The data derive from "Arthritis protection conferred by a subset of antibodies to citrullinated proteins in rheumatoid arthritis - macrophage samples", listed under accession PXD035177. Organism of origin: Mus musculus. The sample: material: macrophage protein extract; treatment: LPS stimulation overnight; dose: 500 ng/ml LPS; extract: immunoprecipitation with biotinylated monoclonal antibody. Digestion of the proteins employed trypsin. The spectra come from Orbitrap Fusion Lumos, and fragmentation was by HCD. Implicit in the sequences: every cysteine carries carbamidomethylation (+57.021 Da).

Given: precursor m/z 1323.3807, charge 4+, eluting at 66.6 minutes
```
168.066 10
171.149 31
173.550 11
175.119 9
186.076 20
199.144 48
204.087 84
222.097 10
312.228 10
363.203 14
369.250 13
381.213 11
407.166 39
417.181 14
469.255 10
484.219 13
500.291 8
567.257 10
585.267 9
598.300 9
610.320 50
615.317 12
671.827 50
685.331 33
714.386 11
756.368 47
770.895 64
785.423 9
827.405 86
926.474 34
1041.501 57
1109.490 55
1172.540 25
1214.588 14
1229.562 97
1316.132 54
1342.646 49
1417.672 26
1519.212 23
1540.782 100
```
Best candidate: no confident match
Neutral mass: 5289.494 Da